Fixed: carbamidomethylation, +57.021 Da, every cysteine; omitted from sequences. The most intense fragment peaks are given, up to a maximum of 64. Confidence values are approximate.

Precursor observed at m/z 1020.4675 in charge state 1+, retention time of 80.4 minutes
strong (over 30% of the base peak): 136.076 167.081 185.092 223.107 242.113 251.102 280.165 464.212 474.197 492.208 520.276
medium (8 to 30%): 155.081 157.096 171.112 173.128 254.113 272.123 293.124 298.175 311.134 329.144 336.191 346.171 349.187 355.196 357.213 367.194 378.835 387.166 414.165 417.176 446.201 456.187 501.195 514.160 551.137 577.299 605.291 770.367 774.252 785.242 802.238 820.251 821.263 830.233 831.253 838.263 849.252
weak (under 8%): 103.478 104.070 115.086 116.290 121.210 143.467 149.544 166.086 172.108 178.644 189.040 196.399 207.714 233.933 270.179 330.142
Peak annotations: 166.086 (y1); 223.107 (y2); 336.191 (y3); 520.276 (y5); 770.367 (y7); 251.102 (b2); 414.165 (b3); 501.195 (b4); 254.113 (internal-SPS-H2O); 272.123 (internal-SPS); 280.165 (internal-PSI-H2O); 298.175 (internal-PSI); 355.196 (internal-PSIG); 136.076 (Imm-Y)
Peptide: SYYSPSIGF (firm)
Mods: none; Chemical formula: C49H65N9O15; Monoisotopic mass: 1019.4600 Da; Explained intensity: 42%; Bonds covered: 6 of 8; From protein: YTH domain-containing family protein 2 (YTHDF2, Q9Y5A9); Location: 58-66; Protein's organism: Homo sapiens; Stretches of unproven order: S1-Y2, P5-S6

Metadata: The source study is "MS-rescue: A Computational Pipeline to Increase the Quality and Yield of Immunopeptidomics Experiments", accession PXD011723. The sample material stems from Homo sapiens. These are peptides measured without any protease digest. The instrument was Orbitrap Fusion Lumos.